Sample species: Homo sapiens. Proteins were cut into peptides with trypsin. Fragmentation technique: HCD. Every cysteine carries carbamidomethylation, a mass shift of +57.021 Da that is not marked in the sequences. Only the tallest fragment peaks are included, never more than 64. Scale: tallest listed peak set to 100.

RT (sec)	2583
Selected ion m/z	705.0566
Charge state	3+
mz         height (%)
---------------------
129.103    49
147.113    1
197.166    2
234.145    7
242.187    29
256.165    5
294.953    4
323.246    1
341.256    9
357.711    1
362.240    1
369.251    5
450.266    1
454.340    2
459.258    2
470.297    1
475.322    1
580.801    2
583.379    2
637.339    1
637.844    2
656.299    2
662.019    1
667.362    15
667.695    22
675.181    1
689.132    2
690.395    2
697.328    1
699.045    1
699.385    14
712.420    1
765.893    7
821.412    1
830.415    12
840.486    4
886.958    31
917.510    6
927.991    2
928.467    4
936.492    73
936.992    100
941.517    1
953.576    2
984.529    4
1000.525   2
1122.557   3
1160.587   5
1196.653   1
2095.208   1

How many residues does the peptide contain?
Number of residues: 18.

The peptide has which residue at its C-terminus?
The residue is lysine (K).

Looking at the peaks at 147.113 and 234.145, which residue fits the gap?
With a residue mass of 87.032, serine (S) matches the gap of 87.032.

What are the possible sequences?
* IKVLEEQINEGEQQLKSK (99%)

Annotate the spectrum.
129.10 → y1-H2O
147.11 → y1
234.15 → y2
242.19 → b2
323.25 → b3-H2O
341.26 → b3
357.71 → y6-NH3 2+
362.24 → y3
454.34 → b4
459.26 → y8 2+
470.30 → int. KVLE
475.32 → y4
580.80 → y10 2+
583.38 → b5
637.34 → y11 2+
667.36 → y17 3+
667.70 → y17 3+ M+1
699.05 → prec-H2O 3+
699.39 → prec-NH3 3+
712.42 → b6
765.89 → y13 2+
821.41 → y14-H2O 2+
830.42 → y14 2+
840.49 → b7
886.96 → y15 2+
917.51 → y8
936.49 → y16 2+
936.99 → y16 2+ M+1
953.58 → b8
1160.59 → y10
1196.65 → b10